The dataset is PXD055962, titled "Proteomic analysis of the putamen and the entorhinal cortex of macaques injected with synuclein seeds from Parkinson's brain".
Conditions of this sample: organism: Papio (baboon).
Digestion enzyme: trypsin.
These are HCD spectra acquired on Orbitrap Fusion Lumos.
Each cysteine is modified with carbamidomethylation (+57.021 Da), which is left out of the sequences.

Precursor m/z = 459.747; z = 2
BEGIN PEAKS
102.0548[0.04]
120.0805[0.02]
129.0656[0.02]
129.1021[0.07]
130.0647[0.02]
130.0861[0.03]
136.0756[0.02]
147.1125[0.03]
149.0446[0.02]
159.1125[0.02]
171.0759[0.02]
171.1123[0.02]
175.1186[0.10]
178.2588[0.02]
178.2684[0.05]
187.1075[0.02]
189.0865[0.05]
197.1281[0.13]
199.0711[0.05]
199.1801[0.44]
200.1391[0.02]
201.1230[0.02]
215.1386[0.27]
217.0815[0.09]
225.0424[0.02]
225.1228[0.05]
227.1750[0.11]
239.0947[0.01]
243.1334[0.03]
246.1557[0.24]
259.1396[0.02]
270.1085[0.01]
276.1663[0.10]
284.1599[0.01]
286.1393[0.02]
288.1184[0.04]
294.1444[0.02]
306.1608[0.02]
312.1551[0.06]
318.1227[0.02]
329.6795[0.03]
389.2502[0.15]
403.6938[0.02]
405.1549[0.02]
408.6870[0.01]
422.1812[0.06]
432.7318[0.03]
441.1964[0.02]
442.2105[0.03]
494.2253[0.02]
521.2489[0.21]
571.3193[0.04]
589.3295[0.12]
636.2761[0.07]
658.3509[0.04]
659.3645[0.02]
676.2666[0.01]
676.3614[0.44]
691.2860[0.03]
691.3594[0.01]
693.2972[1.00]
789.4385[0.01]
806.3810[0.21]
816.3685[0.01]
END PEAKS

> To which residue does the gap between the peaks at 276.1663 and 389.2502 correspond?
Between the peaks lies a gap of 113.0839, matching leucine or isoleucine (L/I), for which the residue mass is 113.0841.

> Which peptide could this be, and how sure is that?
* ELSEALTR (0.99)

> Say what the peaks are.
- 175.1186: y1
- 276.1663: y2
- 389.2502: y3
- 589.3295: y5
- 676.3614: y6
- 789.4385: y7
- 243.1334: b2
- 259.1396: y2-NH3
- 571.3193: y5-H2O
- 658.3509: y6-H2O
- 329.6795: y6-H2O^2
- 225.1228: b2-H2O
- 312.1551: b3-H2O
- 441.1964: b4-H2O
- 102.0548: a1
- 215.1386: a2
- 270.1085: int(SEA-H2O)
- 288.1184: int(SEA)

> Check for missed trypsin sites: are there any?
None present.

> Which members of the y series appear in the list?
y1, y2, y3, y5, y6 and y7.